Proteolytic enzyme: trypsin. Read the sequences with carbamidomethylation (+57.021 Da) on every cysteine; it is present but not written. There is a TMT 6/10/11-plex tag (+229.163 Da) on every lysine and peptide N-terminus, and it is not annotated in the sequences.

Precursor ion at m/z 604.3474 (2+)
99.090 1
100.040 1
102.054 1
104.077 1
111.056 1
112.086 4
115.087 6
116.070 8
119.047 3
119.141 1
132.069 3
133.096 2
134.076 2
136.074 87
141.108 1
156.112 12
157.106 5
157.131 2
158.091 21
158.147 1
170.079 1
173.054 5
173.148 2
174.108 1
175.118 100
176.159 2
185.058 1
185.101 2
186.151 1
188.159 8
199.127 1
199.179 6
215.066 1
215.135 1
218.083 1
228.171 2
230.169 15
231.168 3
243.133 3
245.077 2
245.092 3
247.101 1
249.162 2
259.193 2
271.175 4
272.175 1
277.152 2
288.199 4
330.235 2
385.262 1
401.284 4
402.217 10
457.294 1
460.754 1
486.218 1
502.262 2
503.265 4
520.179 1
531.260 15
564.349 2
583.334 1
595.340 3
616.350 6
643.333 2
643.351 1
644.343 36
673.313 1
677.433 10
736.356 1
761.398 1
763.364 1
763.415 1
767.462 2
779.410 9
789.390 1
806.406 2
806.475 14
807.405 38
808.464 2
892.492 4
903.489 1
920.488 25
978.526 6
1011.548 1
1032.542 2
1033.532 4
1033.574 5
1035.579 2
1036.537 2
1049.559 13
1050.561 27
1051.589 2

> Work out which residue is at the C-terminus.
Arginine, i.e. R.

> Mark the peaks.
- 175.12: y1+
- 288.20: y2+
- 401.28: y3+
- 564.35: y4+
- 677.43: y5+
- 806.48: y6+
- 402.22: b2+
- 531.26: b3+
- 644.34: b4+
- 807.41: b5+
- 920.49: b6+
- 1033.57: b7+
- 157.11: y1-H2O+
- 158.09: y1-NH3+
- 271.18: y2-NH3+
- 903.49: y7-H2O+
- 789.39: b5-H2O+
- 259.19: a1+
- 503.27: a3+
- 616.35: a4+
- 779.41: a5+
- 892.49: a6+
- 595.34: precursor-H2O++
- 243.13: EL internal
- 245.08: DE internal
- 277.15: LY internal
- 102.05: Imm-E
- 112.09: Imm-R-NH3
- 136.07: Imm-Y
- 230.17: tag ion

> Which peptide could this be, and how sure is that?
GDELYLIR, 0.99

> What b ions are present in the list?
b2, b3, b4, b5, b6 and b7.

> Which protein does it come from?
Cyclic nucleotide-binding domain-containing protein (HaLaN_10145, A0A699YV66, Haematococcus lacustris), residues 515 to 522.

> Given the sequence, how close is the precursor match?
Theoretical m/z = 604.3478, thus error = -0.7 ppm.

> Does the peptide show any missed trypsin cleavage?
No.